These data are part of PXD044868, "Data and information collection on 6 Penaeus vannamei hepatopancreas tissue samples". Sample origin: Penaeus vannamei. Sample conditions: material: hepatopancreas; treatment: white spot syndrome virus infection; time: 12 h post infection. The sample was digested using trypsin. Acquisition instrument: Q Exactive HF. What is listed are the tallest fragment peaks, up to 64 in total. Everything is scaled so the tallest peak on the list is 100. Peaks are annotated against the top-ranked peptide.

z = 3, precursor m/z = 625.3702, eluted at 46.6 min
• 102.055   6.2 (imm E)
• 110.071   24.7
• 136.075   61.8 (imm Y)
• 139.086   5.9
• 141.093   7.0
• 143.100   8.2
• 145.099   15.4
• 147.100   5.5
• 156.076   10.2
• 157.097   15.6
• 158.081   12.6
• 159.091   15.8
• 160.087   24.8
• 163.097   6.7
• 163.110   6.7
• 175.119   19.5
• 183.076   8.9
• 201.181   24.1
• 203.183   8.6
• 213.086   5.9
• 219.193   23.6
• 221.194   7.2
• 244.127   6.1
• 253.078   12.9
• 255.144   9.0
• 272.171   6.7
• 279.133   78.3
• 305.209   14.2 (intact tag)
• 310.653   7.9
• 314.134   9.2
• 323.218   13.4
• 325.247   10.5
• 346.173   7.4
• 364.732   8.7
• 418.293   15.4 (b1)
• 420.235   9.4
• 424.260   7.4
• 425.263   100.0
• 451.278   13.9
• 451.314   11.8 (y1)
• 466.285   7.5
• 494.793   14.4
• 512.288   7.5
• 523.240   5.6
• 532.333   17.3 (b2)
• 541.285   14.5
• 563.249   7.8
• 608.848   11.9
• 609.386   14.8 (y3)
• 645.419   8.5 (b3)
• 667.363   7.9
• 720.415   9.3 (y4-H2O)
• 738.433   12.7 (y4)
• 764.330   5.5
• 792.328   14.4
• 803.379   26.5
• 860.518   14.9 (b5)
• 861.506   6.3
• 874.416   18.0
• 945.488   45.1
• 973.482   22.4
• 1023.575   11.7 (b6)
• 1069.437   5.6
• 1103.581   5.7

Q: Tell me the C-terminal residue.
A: Lysine, i.e. K.

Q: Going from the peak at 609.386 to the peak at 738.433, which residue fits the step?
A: Between the peaks lies a gap of 129.047, matching glutamate (E), for which the residue mass is 129.043.

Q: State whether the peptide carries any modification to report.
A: Affirmative: an iTRAQ 8-plex tag on the N-terminus and an iTRAQ 8-plex tag on K11.

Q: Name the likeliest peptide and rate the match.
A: [+304.2054]-INITNYIEGTK[+304.2054] (prob. 99%)